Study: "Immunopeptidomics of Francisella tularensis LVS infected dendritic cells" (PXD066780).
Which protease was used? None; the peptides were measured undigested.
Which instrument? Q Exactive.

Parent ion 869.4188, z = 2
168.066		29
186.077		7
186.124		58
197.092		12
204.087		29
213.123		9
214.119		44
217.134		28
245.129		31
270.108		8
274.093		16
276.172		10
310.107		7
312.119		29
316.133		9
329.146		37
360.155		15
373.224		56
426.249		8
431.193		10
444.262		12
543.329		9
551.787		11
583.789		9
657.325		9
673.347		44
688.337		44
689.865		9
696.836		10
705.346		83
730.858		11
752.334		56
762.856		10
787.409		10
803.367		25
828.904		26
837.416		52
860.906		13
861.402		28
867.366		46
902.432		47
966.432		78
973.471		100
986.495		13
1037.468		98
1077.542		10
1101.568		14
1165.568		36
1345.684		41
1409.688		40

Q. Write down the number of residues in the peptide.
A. The peptide is 16 residues long.

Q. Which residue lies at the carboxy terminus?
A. It is glycine (G).

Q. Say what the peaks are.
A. y(3) +SM[Oxidation]G 310.107, y(7) 752.334, y(8) +D 867.366, y(9) +V 966.432, y(10) +A 1037.468, y(11) +K 1165.568, y(13) +PF 1409.688, y(13)++ 705.346, y(14)++ +D 762.856, b(2) +NV 214.119, b(3) +D 329.146, b(9) 986.495, y(7)-CH4SO 688.337, y(8)-CH4SO 803.367, y(9)-CH4SO 902.432, y(10)-CH4SO 973.471, y(11)-CH4SO 1101.568, y(13)-CH4SO 1345.684, y(13)-CH4SO++ 673.347, y(13)-NH3++ 696.836, y(14)-CH4SO++ 730.858, b(2)-NH3 197.092, b(3)-NH3 312.119, a(2) 186.124, precursor-CH4SO++ 837.416, precursor-NH3++ 860.906, internal-PF-CO 217.134, internal-PF 245.129, internal-FK 276.172, internal-DPF 360.155, internal-PFK 373.224, internal-PFKA 444.262, internal-PFKAV 543.329

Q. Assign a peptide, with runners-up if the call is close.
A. NVDPFKAVDTNRASM[Oxidation]G, probability 99%

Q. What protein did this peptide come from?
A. Plexin domain-containing protein 2 (Plxdc2, Q9DC11, Mus musculus), residues 68 to 83.

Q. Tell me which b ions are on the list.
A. b2, b3 and b9.

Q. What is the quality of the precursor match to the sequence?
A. The theoretical value, m/z 869.4149, yields a relative error of +4.5 ppm.

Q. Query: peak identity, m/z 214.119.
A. For m/z 214.119, the assignment is b(2): the first 2 residues (NV), charge 1+.